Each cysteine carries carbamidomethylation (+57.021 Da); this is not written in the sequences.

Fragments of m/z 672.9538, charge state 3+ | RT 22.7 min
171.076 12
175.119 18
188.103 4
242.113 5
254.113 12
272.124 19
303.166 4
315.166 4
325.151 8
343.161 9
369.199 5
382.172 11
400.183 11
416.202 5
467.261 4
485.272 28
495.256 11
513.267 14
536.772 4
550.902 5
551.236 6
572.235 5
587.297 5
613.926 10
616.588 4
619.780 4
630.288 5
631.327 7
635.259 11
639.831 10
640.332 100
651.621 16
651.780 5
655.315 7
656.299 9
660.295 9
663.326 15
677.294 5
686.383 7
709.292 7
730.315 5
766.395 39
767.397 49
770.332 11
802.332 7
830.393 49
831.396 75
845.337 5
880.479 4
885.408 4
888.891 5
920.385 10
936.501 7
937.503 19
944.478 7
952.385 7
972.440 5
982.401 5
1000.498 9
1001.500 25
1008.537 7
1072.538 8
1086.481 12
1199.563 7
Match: IGDQWDKQHDM[Oxidation]GHM[Oxidation]MR (prob. 40%); alternatively IGDQWDKQHDM[Oxidation]GHMM[Oxidation]R (prob. 35%); alternatively IGDQWDKQHDMGHM[Oxidation]M[Oxidation]R (prob. 15%)
Species: Homo sapiens
Explained peaks (first sequence):
171.076 12 ?
175.119 18 y(1)
188.103 4 ?
242.113 5 ?
254.113 12 ?
272.124 19 ?
303.166 4 ?
315.166 4 ?
325.151 8 ?
343.161 9 ?
369.199 5 ?
382.172 11 ?
400.183 11 ?
416.202 5 ?
467.261 4 ?
485.272 28 ?
495.256 11 ?
513.267 14 ?
536.772 4 ?
550.902 5 ?
551.236 6 ?
572.235 5 ?
587.297 5 ?
613.926 10 ?
616.588 4 ?
619.780 4 y(10)-CH4SO++
630.288 5 ?
631.327 7 ?
635.259 11 y(15)+++
639.831 10 ?
640.332 100 ?
651.621 16 prec-CH4SO+++
651.780 5 y(10)++
655.315 7 ?
656.299 9 ?
660.295 9 ?
663.326 15 ?
677.294 5 y(11)-CH4SO++
686.383 7 ?
709.292 7 y(11)++
730.315 5 y(6)-CH4SO
766.395 39 ?
767.397 49 ?
770.332 11 y(12)-CH4SO++
802.332 7 y(12)++
830.393 49 ?
831.396 75 ?
845.337 5 y(7)-CH4SO
880.479 4 ?
885.408 4 ?
888.891 5 ?
920.385 10 y(15)-CH4SO++
936.501 7 ?
937.503 19 ?
944.478 7 ?
952.385 7 y(15)++
972.440 5 ?
982.401 5 y(8)-CH4SO
1000.498 9 ?
1001.500 25 ?
1008.537 7 ?
1072.538 8 ?
1086.481 12 ?
1199.563 7 ?

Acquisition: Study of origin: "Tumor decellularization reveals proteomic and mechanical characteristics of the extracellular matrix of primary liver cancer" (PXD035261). Derived from Homo sapiens. The enzyme used for digestion was trypsin. Spectra were acquired by HCD fragmentation; the instrument was Orbitrap Fusion Lumos.